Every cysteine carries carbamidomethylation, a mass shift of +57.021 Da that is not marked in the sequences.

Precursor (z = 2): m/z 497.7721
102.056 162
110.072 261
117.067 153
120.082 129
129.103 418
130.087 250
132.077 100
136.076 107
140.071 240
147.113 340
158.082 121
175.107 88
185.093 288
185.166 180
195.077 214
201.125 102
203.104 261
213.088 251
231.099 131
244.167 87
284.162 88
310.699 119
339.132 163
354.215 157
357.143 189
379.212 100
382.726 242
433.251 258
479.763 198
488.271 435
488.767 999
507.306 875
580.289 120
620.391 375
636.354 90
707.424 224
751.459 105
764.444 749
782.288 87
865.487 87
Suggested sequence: ETGSLGRFK, probability 99%
Monoisotopic mass: 993.5243 Da
Precursor error: +5.3 ppm
Bond coverage: 6 of 8
Protein match: CMP-sialic acid transporter (SLC35A1, P78382)
Protein positions: 66-74
Taxon: Homo sapiens
Residues whose order the peaks leave open: G6-F8
Peak labels: 102.056 [a1]; 120.082 [imm(F)]; 129.103 [y1-H2O]; 130.087 [y1-NH3]; 147.113 [y1]; 201.125 [int. SL]; 203.104 [a2]; 213.088 [b2-H2O]; 231.099 [b2]; 310.699 [y5(2+)]; 354.215 [y6(2+)]; 357.143 [b4-H2O]; 382.726 [y7(2+)]; 433.251 [y8(2+)]; 488.767 [prec-H2O(2+)]; 507.306 [y4]; 620.391 [y5]; 707.424 [y6]; 764.444 [y7]; 865.487 [y8]

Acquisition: The sample originates from Homo sapiens. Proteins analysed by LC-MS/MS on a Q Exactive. Conditions of this sample: method: Q Exactive, LC-MS/MS. The protease here was trypsin. MS2 fragmentation method: HCD.